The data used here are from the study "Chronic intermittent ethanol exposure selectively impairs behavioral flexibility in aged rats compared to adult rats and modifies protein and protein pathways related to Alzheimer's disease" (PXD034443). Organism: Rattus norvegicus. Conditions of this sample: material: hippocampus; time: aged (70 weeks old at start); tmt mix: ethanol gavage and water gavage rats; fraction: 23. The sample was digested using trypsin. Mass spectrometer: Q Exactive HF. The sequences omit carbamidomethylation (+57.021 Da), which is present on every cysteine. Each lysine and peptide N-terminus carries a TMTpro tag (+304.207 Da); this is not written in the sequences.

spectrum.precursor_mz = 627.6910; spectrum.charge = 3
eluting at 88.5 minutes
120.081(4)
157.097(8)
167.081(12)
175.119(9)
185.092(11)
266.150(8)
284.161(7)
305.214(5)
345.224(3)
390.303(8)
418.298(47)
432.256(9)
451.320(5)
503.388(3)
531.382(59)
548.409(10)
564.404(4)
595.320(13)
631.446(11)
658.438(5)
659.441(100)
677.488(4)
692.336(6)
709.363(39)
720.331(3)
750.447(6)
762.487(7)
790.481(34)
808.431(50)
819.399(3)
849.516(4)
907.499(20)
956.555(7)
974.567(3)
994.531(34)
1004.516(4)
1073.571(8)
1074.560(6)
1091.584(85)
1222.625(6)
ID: LLQMPSVVNYSGLR
Reliability: 99%
Close rivals: none close
PTMs: only the fixed ones
Elemental formula: C78[13C]7H142N20[15N]2O23S
Calculated monoisotopic mass: 1880.0514 Da
Precursor error: -0.1 ppm
Explained intensity: 92%
Bond coverage: 12 of 13
Identified fragments: {"y(1)": 175.119, "y(3)": 345.224, "y(4)": 432.256, "y(5)": 595.320, "y(6)": 709.363, "y(7)": 808.431, "y(8)": 907.499, "y(9)": 994.531, "y(10)": 1091.584, "y(11)": 1222.625, "b(1)": 418.298, "b(2)": 531.382, "b(3)": 659.441, "b(4)": 790.481, "b(6)": 974.567, "y(6)-NH3": 692.336, "y(10)-H2O": 1073.571, "y(10)-NH3": 1074.560, "b(6)-H2O": 956.555, "a(1)": 390.303, "a(2)": 503.388, "a(3)": 631.446, "a(4)": 762.487, "internal PS-CO": 157.097, "internal PS-H2O": 167.081, "internal PS": 185.092, "internal PSV-H2O": 266.150, "internal PSV": 284.161, "cleaved tag": 305.214}